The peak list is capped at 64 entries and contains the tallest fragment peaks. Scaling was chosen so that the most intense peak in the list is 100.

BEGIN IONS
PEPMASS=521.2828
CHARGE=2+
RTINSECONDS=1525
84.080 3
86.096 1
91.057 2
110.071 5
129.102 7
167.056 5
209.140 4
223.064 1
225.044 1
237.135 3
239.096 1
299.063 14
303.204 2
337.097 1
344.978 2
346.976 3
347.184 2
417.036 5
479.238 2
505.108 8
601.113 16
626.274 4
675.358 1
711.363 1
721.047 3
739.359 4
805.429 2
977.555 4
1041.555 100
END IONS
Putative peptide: HVQNM[Oxidation]IKGV
Reliability: good, 90%
Modifications: oxidation on M5; Monoisotopic mass: 1040.5437 Da; Intensity explained: 64%; Backbone bonds with an ion: 4 of 8; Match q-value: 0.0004; Protein: Large ribosomal subunit protein uL6 (RPL9, P32969); Location: 76-84; Protein's organism: Homo sapiens; Measured neutral mass: 1040.551 Da; Order not shown by the fragments: H1-V2, Q3-N4, K7-V9
Assignments:
precursor: 1041.555
H immonium: 110.071
b6: 739.359
a2: 209.140
b5: 626.274
K-NH3 immonium: 84.080
b2: 237.135
b4: 479.238
y7: 805.429
y3: 303.204
b3-H2O: 347.184
a6: 711.363
L/I immonium: 86.096
b6-CH4SO: 675.358

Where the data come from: The sample was prepared from Homo sapiens. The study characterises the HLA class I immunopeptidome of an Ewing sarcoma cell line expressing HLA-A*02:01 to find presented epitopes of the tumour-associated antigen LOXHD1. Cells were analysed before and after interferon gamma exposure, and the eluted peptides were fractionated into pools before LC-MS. Sample details: run type: fraction series; strain: SK-N-MC expressing HLA-A*02:01; material: cells; health: Ewing sarcoma; treatment: untreated; extract: HLA class I peptides (bb7.2 immunoprecipitation); fraction: 6. No protease was added before measurement. The mass spectrometer used for acquisition was Orbitrap Fusion.